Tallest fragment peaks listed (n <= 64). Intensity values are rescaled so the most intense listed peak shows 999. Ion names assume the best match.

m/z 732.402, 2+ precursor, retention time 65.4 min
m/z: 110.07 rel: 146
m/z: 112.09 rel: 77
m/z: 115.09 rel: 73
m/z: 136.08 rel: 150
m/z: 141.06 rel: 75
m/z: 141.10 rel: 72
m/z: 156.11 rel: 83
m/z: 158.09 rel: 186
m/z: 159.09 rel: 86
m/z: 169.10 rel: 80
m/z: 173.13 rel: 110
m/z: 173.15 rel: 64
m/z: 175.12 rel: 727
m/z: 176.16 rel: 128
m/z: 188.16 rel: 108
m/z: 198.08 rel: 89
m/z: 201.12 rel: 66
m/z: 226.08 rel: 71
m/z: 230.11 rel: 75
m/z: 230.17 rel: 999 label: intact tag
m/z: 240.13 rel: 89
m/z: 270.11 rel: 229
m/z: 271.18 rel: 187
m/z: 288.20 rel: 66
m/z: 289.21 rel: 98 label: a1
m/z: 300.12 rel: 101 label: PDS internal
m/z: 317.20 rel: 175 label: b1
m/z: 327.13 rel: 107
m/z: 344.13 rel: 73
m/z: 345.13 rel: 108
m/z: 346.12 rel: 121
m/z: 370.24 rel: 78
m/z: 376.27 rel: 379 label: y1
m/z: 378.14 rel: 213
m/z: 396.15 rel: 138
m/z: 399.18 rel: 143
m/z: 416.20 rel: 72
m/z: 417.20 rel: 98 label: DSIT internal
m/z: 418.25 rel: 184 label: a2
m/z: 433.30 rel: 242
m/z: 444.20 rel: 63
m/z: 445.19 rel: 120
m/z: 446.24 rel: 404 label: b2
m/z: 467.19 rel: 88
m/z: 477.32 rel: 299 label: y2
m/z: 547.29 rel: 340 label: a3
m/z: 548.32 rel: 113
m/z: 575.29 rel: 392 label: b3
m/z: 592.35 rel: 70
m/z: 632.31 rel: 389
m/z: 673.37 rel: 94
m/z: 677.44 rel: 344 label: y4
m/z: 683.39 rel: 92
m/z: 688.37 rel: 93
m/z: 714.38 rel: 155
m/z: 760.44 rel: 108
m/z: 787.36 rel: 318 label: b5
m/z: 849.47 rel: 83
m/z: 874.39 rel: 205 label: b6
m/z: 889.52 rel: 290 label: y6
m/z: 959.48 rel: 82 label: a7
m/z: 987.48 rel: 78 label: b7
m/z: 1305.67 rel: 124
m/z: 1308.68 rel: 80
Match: [+229.1629]-SEEPDSITK[+229.1629]
Confidence: 0.99
Molecular formula: C57[13C]8H108N12[15N]2O23; Theoretical neutral mass: 1462.7921 Da; Matched intensity: 44%

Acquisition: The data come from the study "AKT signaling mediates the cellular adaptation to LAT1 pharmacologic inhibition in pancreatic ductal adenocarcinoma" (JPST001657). Species sampled: Homo sapiens. Cell lysates digested, labelled with tandem mass tags, phosphopeptides enriched by immobilized metal affinity chromatography (stepwise elution fractions); LC-MS/MS on a Q Exactive with MS2-based TMT quantitation. Sample conditions: strain: MIA PaCa-2; material: cells. The digesting enzyme was trypsin. Which instrument? Q Exactive.